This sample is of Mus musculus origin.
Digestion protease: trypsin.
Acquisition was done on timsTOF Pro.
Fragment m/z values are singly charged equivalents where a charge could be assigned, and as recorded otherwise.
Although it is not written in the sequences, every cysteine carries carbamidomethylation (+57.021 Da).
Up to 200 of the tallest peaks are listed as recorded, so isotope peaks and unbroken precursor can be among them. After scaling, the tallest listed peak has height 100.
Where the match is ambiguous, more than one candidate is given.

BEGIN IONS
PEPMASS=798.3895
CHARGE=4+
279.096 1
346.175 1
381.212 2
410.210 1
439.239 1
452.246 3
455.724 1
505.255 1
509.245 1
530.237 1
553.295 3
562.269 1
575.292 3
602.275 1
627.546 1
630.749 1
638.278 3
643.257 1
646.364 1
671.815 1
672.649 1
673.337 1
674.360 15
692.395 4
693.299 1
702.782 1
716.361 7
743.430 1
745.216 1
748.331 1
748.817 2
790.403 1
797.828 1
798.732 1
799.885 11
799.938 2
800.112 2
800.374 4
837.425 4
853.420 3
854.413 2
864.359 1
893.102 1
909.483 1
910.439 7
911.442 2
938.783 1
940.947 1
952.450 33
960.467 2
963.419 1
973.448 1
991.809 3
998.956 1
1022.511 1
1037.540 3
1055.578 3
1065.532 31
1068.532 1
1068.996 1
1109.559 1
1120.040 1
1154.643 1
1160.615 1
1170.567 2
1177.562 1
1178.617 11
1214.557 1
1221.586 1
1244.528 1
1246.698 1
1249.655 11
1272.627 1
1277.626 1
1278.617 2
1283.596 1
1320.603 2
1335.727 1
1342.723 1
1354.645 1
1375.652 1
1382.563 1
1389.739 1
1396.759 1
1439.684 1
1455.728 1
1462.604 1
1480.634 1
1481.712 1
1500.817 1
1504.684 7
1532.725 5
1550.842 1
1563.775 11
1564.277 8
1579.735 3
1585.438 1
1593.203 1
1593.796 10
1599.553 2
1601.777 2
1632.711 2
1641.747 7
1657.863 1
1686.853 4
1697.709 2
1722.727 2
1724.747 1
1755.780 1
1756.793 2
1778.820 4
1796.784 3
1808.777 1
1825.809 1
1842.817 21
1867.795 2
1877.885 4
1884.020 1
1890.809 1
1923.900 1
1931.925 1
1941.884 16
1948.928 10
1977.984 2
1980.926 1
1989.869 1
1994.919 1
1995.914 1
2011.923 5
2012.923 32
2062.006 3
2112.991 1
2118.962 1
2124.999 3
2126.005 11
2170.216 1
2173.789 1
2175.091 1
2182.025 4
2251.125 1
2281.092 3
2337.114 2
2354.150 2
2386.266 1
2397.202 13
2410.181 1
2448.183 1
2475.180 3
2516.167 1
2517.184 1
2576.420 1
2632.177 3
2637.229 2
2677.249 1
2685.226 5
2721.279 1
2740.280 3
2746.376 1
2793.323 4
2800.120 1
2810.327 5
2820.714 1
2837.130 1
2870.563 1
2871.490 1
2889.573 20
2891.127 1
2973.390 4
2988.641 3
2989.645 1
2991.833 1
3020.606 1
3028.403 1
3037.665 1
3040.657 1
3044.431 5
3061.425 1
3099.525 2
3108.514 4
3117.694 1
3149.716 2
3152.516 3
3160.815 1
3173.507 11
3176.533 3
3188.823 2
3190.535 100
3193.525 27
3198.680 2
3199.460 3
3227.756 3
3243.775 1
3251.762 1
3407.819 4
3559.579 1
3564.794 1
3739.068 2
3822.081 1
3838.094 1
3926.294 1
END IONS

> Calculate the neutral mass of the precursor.
3189.529 Da, where the mass equals 4 times (m/z − 1.00728).

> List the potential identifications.
1) SARPYVYDLIAVSNHYGAM[+15.9949]GVGHYTAYAK	99%

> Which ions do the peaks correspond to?
internal YD 279.10, y3 381.21, b7-H2O++ 410.21, y4 452.25, y8++ 455.72, y9++ 505.26, y5 553.30, b5 575.29, internal PYVYD 638.28, a6 646.36, b6 674.36, y6 716.36, b7 837.43, y7 853.42, y8 910.44, y8 isotope 911.44, b8 952.45, b27+++ 991.81, a9 1037.54, b9 1065.53, y21++ 1120.04, b10-H2O 1160.62, y22++ 1177.56, b10 1178.62, b11 1249.66, y13-CH4SO 1277.63, y14 1504.68, y15 1641.75, b15 1686.85, y16 1755.78, y16 isotope 1756.79, y17-CH4SO 1778.82, y17 1842.82, y18-CH4SO 1877.89, y18 1941.88, y19-CH4SO 1948.93, b18 1977.98, y19-H2O 1994.92, y19-H2O isotope 1995.91, y19 2012.92, y20-CH4SO 2062.01, b19 2125.00, y20 2126.01, y21-CH4SO 2175.09, b20 2182.03, b21 2281.09, b23 2475.18, b25-H2O 2721.28, b26-NH3 2793.32, b26 2810.33, b27 2973.39, b28 3044.43, p 3190.54

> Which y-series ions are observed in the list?
y3, y4, y5, y6, y7, y8, y9, y14, y15, y16, y17, y18, y19, y20, y21 and y22.